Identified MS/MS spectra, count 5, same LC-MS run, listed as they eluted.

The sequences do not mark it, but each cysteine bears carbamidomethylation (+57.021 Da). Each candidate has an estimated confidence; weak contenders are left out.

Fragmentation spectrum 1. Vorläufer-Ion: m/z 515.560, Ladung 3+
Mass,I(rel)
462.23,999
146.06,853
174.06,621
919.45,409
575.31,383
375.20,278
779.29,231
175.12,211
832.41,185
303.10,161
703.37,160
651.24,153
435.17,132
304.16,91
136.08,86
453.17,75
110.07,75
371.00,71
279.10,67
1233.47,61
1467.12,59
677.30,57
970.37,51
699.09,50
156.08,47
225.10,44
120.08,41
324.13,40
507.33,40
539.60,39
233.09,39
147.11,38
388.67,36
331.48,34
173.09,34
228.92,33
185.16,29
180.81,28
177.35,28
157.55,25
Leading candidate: [Carbamyl]-MEANHSEQLSAER (0.90)
Peak identities: imm H 110.07, y1+ 175.12, HS internal 225.10, y2+ 304.16, y3+ 375.20, y4+ 462.23, y5+ 575.31, y12-NH3++ 677.30, y6+ 703.37, y7+ 832.41, y8+ 919.45, b8+ 970.37

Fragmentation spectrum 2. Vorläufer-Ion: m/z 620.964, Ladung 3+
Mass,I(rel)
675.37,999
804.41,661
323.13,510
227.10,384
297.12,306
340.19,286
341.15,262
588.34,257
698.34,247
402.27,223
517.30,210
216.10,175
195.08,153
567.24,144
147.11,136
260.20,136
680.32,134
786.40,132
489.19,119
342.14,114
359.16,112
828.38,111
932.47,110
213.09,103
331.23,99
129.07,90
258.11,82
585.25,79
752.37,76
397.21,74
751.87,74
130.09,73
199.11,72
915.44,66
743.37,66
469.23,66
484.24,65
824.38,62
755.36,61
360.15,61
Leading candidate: ETQPEIGSSQESADAALK (0.99)
Peak identities: y1-NH3+ 130.09, y1+ 147.11, PE-CO internal 199.11, b2-H2O+ 213.09, SQ internal 216.10, PE internal 227.10, QE internal 258.11, y2+ 260.20, y3+ 331.23, PEI internal 340.19, b3-H2O+ 341.15, b3+ 359.16, GSSQ internal 360.15, PEIG internal 397.21, y4+ 402.27, PEIGS internal 484.24, y5+ 517.30, b5-H2O+ 567.24, b5+ 585.25, y6+ 588.34, y7+ 675.37, b6-H2O+ 680.32, b6+ 698.34, y15++ 751.87, y15++ 13C 752.37, b7+ 755.36, y8-H2O+ 786.40, y8+ 804.41, b8-H2O+ 824.38, y9-NH3+ 915.44, y9+ 932.47

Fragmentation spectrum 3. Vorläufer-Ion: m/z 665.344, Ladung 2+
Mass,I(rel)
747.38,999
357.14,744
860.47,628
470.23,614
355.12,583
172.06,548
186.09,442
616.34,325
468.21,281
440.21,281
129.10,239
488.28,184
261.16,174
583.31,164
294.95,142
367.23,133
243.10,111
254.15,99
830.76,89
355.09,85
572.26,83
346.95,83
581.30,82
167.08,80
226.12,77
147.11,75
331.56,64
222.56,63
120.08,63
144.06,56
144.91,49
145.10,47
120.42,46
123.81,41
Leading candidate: [Acetyl]-EANLLMQNLNK (0.99)
Peak identities: y1-H2O+ 129.10, a1+ 144.06, y1+ 147.11, b1+ 172.06, AN internal 186.09, b2+ 243.10, y2+ 261.16, b3+ 357.14, b4+ 470.23, y4+ 488.28, b5+ 583.31, y5+ 616.34, y6+ 747.38, y7+ 860.47

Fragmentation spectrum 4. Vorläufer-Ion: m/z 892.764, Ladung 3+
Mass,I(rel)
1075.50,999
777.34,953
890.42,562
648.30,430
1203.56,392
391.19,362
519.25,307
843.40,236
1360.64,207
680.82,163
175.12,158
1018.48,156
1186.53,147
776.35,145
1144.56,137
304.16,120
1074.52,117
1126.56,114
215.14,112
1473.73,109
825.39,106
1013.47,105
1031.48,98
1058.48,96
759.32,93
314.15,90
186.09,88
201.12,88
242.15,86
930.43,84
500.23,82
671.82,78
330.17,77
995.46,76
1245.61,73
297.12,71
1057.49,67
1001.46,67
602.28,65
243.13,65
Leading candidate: EITSHFQSTLTDIQGQIEQ[Deamidated]QSER (0.95)
Peak identities: y1+ 175.12, QG internal 186.09, a2+ 215.14, IQ internal 242.15, b2+ 243.13, y2+ 304.16, QGQ internal 314.15, LTD internal 330.17, y3+ 391.19, QIEQ[Deamidated] internal 500.23, y4+ 519.25, y10++ 602.28, y5+ 648.30, b12-H2O++ 671.82, b12++ 680.82, y6-H2O+ 759.32, y6+ 777.34, b7-H2O+ 825.39, b7+ 843.40, y7+ 890.42, b8+ 930.43, y8-NH3+ 1001.46, b9-H2O+ 1013.47, y8+ 1018.48, b9+ 1031.48, y9-H2O+ 1057.49, y9-NH3+ 1058.48, y9+ 1075.50, b10-H2O+ 1126.56, b10+ 1144.56, y10-NH3+ 1186.53, y10+ 1203.56, b11+ 1245.61, b12+ 1360.64, b13+ 1473.73

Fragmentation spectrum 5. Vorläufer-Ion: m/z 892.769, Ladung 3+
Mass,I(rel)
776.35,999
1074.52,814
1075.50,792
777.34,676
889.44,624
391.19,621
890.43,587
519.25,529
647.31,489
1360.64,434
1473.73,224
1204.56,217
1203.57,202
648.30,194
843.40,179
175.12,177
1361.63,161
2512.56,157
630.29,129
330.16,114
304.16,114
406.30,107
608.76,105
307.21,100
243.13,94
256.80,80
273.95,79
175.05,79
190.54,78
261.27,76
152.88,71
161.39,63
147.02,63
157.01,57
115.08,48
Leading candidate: EITSHFQSTLTDIQGQIEQQSER picked at isotope +1 (0.90)
Peak identities: y1+ 175.12, b2+ 243.13, y2+ 304.16, LTD internal 330.16, y3+ 391.19, y4+ 519.25, y5+ 647.31, y6+ 776.35, b7+ 843.40, y7+ 889.44, y9+ 1074.52, b12+ 1360.64, b13+ 1473.73

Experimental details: Source species: Homo sapiens. Digested with trypsin. Tandem mass spectra were obtained by HCD.